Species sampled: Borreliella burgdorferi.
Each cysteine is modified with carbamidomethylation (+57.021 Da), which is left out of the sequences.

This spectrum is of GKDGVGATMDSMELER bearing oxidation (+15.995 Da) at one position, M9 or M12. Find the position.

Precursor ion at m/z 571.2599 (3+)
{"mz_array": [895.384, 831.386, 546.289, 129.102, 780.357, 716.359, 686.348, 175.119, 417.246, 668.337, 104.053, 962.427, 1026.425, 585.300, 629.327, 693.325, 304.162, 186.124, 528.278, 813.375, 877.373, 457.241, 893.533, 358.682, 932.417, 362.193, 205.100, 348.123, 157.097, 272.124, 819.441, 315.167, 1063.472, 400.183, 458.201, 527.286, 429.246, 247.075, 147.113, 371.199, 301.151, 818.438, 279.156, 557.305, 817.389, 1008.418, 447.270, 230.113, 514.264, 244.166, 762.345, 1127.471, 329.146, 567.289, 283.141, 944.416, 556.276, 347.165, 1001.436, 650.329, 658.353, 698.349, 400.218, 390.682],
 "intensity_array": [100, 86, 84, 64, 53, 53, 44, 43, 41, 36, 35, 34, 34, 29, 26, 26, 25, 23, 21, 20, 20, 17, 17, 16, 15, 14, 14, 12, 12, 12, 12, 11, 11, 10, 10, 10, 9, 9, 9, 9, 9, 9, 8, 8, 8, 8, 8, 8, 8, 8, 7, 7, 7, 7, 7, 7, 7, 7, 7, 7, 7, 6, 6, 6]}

The signal assigned to y5 at 693.325, y6 at 780.357 and y7 at 895.384 is compatible with M12 and not with M9. M12 is the site: GKDGVGATMDSM(ox)ELER.

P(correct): 99%
Assignments: 104.053 (imm. M) | 129.102 (int GV-28) | 157.097 (int GV) | 175.119 (y1) | 186.124 (b2) | 230.113 (int GAT) | 247.075 (int MD) | 272.124 (int DGV) | 283.141 (b3-18) | 301.151 (b3) | 304.162 (y2) | 315.167 (y5-64^2) | 329.146 (int DGVG) | 347.165 (y5^2) | 348.123 (int TMD) | 358.682 (y6-64^2) | 390.682 (y6^2) | 400.218 (y3-17) | 417.246 (y3) | 429.246 (a5) | 457.241 (b5) | 458.201 (b10-17^2) | 514.264 (b6) | 528.278 (y4-18) | 546.289 (y4) | 557.305 (a7) | 567.289 (b7-18) | 585.300 (b7) | 629.327 (y5-64) | 658.353 (a8) | 668.337 (b8-18) | 686.348 (b8) | 693.325 (y5) | 716.359 (y6-64) | 762.345 (y6-18) | 780.357 (y6) | 817.389 (b9) | 831.386 (y7-64) | 877.373 (y7-18) | 895.384 (y7) | 932.417 (b10) | 962.427 (y8-64) | 1001.436 (b11-18) | 1008.418 (y8-18) | 1026.425 (y8) | 1063.472 (y9-64) | 1127.471 (y9)